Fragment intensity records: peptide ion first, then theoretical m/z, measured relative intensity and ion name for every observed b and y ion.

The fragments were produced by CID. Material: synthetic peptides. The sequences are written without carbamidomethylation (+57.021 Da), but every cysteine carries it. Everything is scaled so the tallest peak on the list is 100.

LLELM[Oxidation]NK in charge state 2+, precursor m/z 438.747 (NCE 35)
• 147.113	1 <y1>
• 227.175	30 <b2>
• 261.141	1 <y4^2>
• 261.156	1 <y2>
• 325.663	1 <y5^2>
• 356.218	6 <b3>
• 382.205	3 <y6^2>
• 408.191	5 <y3>
• 469.302	2 <b4>
• 521.275	15 <y4>
• 616.337	2 <b5>
• 650.318	100 <y5>
• 730.380	1 <b6>
• 763.402	6 <y6>

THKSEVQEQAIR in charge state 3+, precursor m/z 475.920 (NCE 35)
• 175.119	16 <y1>
• 180.124	1 <y3^2>
• 184.108	1 <b3^2>
• 239.114	25 <b2>
• 244.153	3 <y4^2>
• 288.203	16 <y2>
• 292.145	2 <b5^2>
• 308.674	2 <y5^2>
• 341.680	22 <b6^2>
• 359.240	39 <y3>
• 367.209	4 <b3>
• 372.704	11 <y6^2>
• 405.709	19 <b7^2>
• 422.238	9 <y7^2>
• 454.241	11 <b4>
• 470.230	71 <b8^2>
• 487.299	54 <y4>
• 530.275	5 <y9^2>
• 534.259	13 <b9^2>
• 569.778	11 <b10^2>
• 583.283	12 <b5>
• 594.323	95 <y10^2>
• 616.341	100 <y5>
• 626.320	10 <b11^2>
• 662.852	9 <y11^2>
• 682.352	18 <b6>
• 744.400	23 <y6>
• 810.410	6 <b7>
• 843.468	2 <y7>
• 939.453	3 <b8>
• 972.511	1 <y8>
• 1059.543	2 <y9>
• 1067.512	1 <b9>
• 1138.549	1 <b10>

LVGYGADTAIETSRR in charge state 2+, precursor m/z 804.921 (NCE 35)
• 270.181	4 <b3>
• 331.220	2 <y2>
• 418.252	5 <y3>
• 433.245	2 <b4>
• 467.259	100 <y8^2>
• 490.266	2 <b5>
• 519.300	17 <y4>
• 524.773	7 <y9^2>
• 560.291	4 <y10^2>
• 561.303	3 <b6>
• 588.802	13 <y11^2>
• 648.342	8 <y5>
• 670.334	9 <y12^2>
• 676.330	23 <b7>
• 698.844	41 <y13^2>
• 748.379	17 <y14^2>
• 761.426	8 <y6>
• 777.378	14 <b8>
• 832.464	3 <y7>
• 848.415	3 <b9>
• 933.511	70 <y8>
• 961.499	3 <b10>
• 1048.538	4 <y9>
• 1090.542	4 <b11>
• 1119.575	1 <y10>
• 1176.597	4 <y11>
• 1191.589	1 <b12>
• 1278.621	1 <b13>
• 1339.660	1 <y12>
• 1396.682	2 <y13>
• 1434.722	17 <b14>

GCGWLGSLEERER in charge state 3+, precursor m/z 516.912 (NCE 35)
• 152.584	1 <y2^2>
• 175.119	1 <y1>
• 218.059	6 <b2>
• 230.635	1 <y3^2>
• 275.081	2 <b3>
• 295.156	1 <y4^2>
• 304.162	1 <y2>
• 359.678	1 <y5^2>
• 416.220	1 <y6^2>
• 459.736	1 <y7^2>
• 460.263	1 <y3>
• 461.160	3 <b4>
• 488.246	12 <y8^2>
• 544.788	22 <y9^2>
• 574.244	3 <b5>
• 589.305	1 <y4>
• 623.288	1 <b11^2>
• 631.266	1 <b6>
• 637.828	11 <y10^2>
• 666.339	100 <y11^2>
• 687.809	1 <b12^2>
• 718.298	1 <b7>
• 718.348	1 <y5>
• 746.354	1 <y12^2>
• 831.382	1 <b8>
• 831.432	1 <y6>
• 918.464	1 <y7>
• 960.424	1 <b9>
• 975.485	1 <y8>
• 1089.467	1 <b10>

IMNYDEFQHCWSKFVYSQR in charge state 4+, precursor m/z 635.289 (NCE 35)
• 195.608	1 <y3^2>
• 245.132	4 <b2>
• 277.140	1 <y4^2>
• 303.178	1 <y2>
• 338.850	1 <y8^3>
• 359.175	1 <b3>
• 390.210	1 <y3>
• 400.208	1 <y6^2>
• 454.220	1 <y10^3>
• 464.256	1 <y7^2>
• 507.772	1 <y8^2>
• 522.238	1 <b4>
• 542.593	1 <y12^3>
• 553.273	3 <y4>
• 580.582	1 <b13^3>
• 591.616	2 <y13^3>
• 629.604	1 <b14^3>
• 652.341	1 <y5>
• 669.766	1 <b10^2>
• 672.972	8 <y15^3>
• 680.827	1 <y10^2>
• 727.327	11 <y16^3>
• 749.356	2 <y11^2>
• 762.805	1 <b11^2>
• 765.341	100 <y17^3>
• 766.308	68 <b6>
• 788.679	1 <b18^3>
• 799.410	2 <y6>
• 806.321	1 <b12^2>
• 809.021	25 <y18^3>
• 813.386	5 <y12^2>
• 870.369	1 <b13^2>
• 886.920	1 <y13^2>
• 927.505	1 <y7>
• 943.903	1 <b14^2>
• 1008.955	2 <y15^2>
• 1014.537	1 <y8>
• 1041.435	1 <b8>
• 1074.969	1 <b16^2>
• 1090.486	1 <y16^2>
• 1118.485	1 <b17^2>
• 1178.494	1 <b9>
• 1200.616	1 <y9>
• 1524.604	1 <b11>
• 1611.635	1 <b12>

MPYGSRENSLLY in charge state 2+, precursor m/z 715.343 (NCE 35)
• 229.101	1 <b2>
• 295.165	16 <y2>
• 392.164	8 <b3>
• 408.249	2 <y3>
• 411.184	1 <b7^2>
• 449.185	1 <b4>
• 468.206	1 <b8^2>
• 491.254	1 <y8^2>
• 495.281	3 <y4>
• 511.722	4 <b9^2>
• 519.764	1 <y9^2>
• 536.217	3 <b5>
• 568.264	49 <b10^2>
• 601.296	8 <y10^2>
• 609.324	1 <y5>
• 624.806	100 <b11^2>
• 649.822	21 <y11^2>
• 692.318	8 <b6>
• 738.367	1 <y6>
• 821.361	4 <b7>
• 894.468	2 <y7>
• 935.404	6 <b8>
• 981.500	3 <y8>
• 1022.436	8 <b9>
• 1038.521	12 <y9>
• 1135.520	46 <b10>
• 1201.585	7 <y10>
• 1248.604	8 <b11>
• 1298.638	3 <y11>

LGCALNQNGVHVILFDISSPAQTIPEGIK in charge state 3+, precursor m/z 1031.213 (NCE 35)
• 317.218	2 <y3>
• 331.143	2 <b3>
• 379.226	1 <y7^2>
• 402.181	2 <b4>
• 443.256	1 <y8^2>
• 446.261	1 <y4>
• 515.265	2 <b5>
• 527.301	4 <y10^2>
• 543.314	100 <y5>
• 570.817	4 <y11^2>
• 582.783	1 <b11^2>
• 614.333	1 <y12^2>
• 629.308	2 <b6>
• 632.317	4 <b12^2>
• 656.398	8 <y6>
• 728.388	1 <y14^2>
• 757.366	12 <b7>
• 757.445	12 <y7>
• 801.922	3 <y15^2>
• 818.935	11 <b15^2>
• 871.409	1 <b8>
• 876.448	48 <b16^2>
• 885.504	10 <y8>
• 915.006	3 <y17^2>
• 928.431	2 <b9>
• 932.991	22 <b17^2>
• 956.541	10 <y9>
• 964.541	6 <y18^2>
• 1020.023	30 <b19^2>
• 1053.594	65 <y10>
• 1068.549	3 <b20^2>
• 1082.604	2 <y20^2>
• 1104.068	12 <b21^2>
• 1111.115	1 <y21^2>
• 1140.626	45 <y11>
• 1227.658	43 <y12>
• 1263.626	5 <b12>
• 1340.742	9 <y13>
• 1345.729	3 <y25^2>
• 1376.710	9 <b13>
• 1416.721	4 <b27^2>
• 1455.769	9 <y14>
• 1461.263	2 <y27^2>
• 1489.774	7 <y28^2>
• 1489.794	7 <b14>
• 1602.837	5 <y15>
• 1636.863	3 <b15>
• 1715.921	1 <y16>
• 1864.974	2 <b17>
• 1952.006	1 <b18>

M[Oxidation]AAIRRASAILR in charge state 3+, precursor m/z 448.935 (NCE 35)
• 175.119	58 <y1>
• 201.147	4 <y3^2>
• 219.080	10 <b2>
• 280.155	5 <b5^2>
• 280.182	5 <y5^2>
• 288.203	16 <y2>
• 290.117	7 <b3>
• 315.700	2 <y6^2>
• 358.205	47 <b6^2>
• 393.724	46 <b7^2>
• 393.751	46 <y7^2>
• 401.287	27 <y3>
• 403.201	9 <b4>
• 472.324	61 <y4>
• 472.758	61 <b9^2>
• 528.343	13 <y9^2>
• 529.300	74 <b10^2>
• 559.302	41 <b5>
• 559.356	41 <y5>
• 563.862	33 <y10^2>
• 585.842	100 <b11^2>
• 599.381	9 <y11^2>
• 630.393	57 <y6>
• 942.596	1 <y8>
• 944.509	1 <b9>

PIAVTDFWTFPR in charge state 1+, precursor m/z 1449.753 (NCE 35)
• 419.240	1 <y3>
• 482.297	1 <b5>
• 520.288	1 <y4>
• 597.324	2 <b6>
• 706.367	3 <y5>
• 744.393	1 <b7>
• 853.436	100 <y6>
• 930.472	1 <b8>
• 968.462	6 <y7>
• 1031.520	3 <b9>
• 1069.510	1 <y8>
• 1168.579	2 <y9>
• 1178.588	5 <b10>
• 1239.616	3 <y10>
• 1275.641	1 <b11>
• 1352.700	3 <y11>